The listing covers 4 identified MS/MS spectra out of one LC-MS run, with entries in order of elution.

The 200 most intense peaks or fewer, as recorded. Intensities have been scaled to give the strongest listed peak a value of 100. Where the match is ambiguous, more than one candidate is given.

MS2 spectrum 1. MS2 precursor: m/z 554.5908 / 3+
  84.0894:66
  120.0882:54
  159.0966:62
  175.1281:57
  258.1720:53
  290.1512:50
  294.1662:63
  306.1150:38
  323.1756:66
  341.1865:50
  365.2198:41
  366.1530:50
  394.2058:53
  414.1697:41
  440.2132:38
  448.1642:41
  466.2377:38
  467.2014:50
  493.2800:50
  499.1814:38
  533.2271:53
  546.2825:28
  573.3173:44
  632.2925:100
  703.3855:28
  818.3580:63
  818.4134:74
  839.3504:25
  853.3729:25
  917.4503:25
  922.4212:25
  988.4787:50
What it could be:
- M[Oxidation]SAPDGVAVWVNEDR, probability 0.99
Interpreted peaks: y2 at 290.15; b3 at 306.12; internal PDGVA at 440.21; y4 at 533.23; y5 at 632.29; y6 at 818.36; y7 at 917.45; y8 at 988.48

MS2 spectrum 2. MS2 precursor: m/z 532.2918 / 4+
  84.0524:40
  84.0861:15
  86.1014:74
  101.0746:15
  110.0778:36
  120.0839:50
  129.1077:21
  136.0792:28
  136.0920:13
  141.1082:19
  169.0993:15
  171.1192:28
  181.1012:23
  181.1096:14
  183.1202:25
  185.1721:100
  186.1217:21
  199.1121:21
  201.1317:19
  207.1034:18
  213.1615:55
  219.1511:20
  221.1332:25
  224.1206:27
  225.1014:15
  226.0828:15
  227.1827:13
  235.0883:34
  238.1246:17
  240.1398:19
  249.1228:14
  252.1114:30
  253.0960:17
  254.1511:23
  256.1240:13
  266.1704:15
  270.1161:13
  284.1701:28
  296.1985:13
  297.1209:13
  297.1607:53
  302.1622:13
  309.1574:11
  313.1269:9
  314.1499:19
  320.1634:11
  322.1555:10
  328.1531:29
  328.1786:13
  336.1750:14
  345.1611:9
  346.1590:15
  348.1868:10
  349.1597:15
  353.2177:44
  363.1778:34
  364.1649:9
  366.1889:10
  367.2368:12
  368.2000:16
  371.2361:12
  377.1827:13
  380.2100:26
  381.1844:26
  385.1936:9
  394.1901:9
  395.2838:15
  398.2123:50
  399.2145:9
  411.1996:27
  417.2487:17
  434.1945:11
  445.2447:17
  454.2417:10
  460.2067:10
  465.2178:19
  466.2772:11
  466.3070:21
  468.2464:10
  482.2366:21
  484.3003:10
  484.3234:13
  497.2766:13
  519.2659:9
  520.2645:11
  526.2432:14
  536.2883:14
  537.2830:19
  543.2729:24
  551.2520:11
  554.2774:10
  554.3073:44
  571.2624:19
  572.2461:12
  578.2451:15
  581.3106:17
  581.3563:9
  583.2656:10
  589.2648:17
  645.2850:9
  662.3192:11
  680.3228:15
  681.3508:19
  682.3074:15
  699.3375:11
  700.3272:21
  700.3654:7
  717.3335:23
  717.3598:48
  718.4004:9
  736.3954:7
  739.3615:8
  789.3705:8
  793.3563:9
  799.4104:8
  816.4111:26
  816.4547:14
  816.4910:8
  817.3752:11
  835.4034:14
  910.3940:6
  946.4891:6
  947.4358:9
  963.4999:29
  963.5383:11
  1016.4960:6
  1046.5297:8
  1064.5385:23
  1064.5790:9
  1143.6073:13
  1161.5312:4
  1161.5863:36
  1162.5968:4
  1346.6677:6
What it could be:
- VIISAPAQNAPTFVYGVNHK, probability 0.99
Interpreted peaks: a2 at 185.17; b2 at 213.16; internal SAP at 256.12; y2 at 284.17; internal AQN at 314.15; internal VYG at 320.16; internal TFV at 348.19; y3-NH3 at 381.18; y3 at 398.21; y3 M+1 at 399.21; internal PAQN at 411.20; internal YGVN at 434.19; internal PTFV at 445.24; b5-H2O at 466.31; y8(2+) at 482.24; b5 at 484.32; y4 at 497.28; y5-NH3 at 537.28; y5 at 554.31; y10(2+) at 581.31; b6 at 581.36; y6-NH3 at 700.33; y6 at 717.36; y7-NH3 at 799.41; y7 at 816.45; y8-NH3 at 946.49; y8 at 963.50; y9-H2O at 1046.53; y9 at 1064.54; y10-H2O at 1143.61; y10 at 1161.59; y10 M+1 at 1162.60; y12 at 1346.67

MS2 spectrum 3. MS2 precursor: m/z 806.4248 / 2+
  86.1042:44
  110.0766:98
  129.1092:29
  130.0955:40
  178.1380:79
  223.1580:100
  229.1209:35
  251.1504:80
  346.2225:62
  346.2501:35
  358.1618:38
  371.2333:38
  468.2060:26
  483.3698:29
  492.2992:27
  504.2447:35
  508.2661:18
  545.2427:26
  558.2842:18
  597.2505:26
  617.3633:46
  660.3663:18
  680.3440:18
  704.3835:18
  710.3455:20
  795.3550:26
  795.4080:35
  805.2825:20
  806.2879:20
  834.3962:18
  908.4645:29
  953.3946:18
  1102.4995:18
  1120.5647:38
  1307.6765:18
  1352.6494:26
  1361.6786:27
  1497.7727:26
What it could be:
- HLLQTSDLSLDEIK, probability 0.90
Interpreted peaks: a2 at 223.16; internal DL at 229.12; b2 at 251.15; b3-H2O at 346.22; internal LDE at 358.16; y3-H2O at 371.23; b4 at 492.30; y5 at 617.36; y6 at 704.38; b7 at 795.41; b8 at 908.46; y10 at 1120.56; b12 at 1352.65; y12 at 1361.68

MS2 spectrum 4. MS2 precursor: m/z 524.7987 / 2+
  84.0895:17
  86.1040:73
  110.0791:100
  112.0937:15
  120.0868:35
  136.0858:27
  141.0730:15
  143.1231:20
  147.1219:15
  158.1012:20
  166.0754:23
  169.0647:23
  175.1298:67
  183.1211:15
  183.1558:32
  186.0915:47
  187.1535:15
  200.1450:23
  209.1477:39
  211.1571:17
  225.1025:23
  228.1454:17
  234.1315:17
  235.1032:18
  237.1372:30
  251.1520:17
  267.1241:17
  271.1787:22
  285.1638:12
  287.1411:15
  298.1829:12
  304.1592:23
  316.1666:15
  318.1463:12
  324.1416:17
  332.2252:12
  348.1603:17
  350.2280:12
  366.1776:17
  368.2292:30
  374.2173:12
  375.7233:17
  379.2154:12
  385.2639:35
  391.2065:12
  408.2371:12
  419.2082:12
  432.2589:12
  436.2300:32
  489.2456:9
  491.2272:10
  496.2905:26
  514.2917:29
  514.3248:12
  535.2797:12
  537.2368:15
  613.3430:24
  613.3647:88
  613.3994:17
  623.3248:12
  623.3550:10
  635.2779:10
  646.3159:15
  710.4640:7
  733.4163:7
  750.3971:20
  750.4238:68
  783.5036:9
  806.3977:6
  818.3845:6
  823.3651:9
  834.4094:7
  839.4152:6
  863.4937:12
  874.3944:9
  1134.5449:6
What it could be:
- NAIHLPLDR, probability 0.90
Interpreted peaks: b2-NH3 at 169.06; b2 at 186.09; a3 at 271.18; y5-H2O(2+) at 298.18; y6(2+) at 375.72; a4 at 408.24; b4-NH3 at 419.21; y7(2+) at 432.26; b4 at 436.23; y5 at 613.36; y6 at 750.42; y7 at 863.49

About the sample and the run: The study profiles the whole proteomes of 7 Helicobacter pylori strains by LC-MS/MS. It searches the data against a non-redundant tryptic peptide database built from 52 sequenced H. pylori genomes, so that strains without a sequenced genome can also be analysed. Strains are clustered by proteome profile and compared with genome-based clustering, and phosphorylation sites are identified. Sample details: organism: Helicobacter pylori. The peptides result from digestion with trypsin.